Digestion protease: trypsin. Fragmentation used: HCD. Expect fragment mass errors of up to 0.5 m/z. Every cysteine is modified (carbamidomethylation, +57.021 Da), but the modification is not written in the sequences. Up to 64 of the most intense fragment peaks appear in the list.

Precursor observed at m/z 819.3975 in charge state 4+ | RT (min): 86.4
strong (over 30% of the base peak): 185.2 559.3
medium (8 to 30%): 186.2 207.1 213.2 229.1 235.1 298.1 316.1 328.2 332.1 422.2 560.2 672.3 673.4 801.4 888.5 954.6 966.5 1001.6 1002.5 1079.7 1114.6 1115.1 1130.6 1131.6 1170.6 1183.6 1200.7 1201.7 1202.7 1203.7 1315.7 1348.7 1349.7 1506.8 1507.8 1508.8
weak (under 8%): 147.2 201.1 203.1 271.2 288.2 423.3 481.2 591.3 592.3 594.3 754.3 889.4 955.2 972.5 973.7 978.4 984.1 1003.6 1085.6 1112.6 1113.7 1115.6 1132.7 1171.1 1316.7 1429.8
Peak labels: a2 (185.2); y4 (559.3); b2 (213.2); y10 (1201.7); y3 (422.2); y8 (1001.6); y10 13C (1202.7); y13 (1506.8); y9 (1130.6); y13 13C (1507.8); y11 (1348.7); y6 (801.4); b3 (328.2); y7 (888.5); y19(2+) (1114.6); y5 (672.3); y11 13C (1349.7); y8 13C (1002.5); y4 13C (560.2); y10-H2O (1183.6); y25(3+) (954.6); y9 13C (1131.6); y9-H2O (1112.6); y7 13C (889.4); b18-H2O(2+) (955.2); y3 13C (423.3); y1 (147.2)
Shortlist:
- VLDSFSNGVQHLDDLKGTFAELSELHCDK: confident
Modifications: only the fixed ones; Chemical formula: C142H220N38O49S; Explained intensity: 60%; Measured neutral mass: 3273.561 Da; Order taken from the database: V1-L2, F5-Q10, H11-K16, G17-T18, C27-D28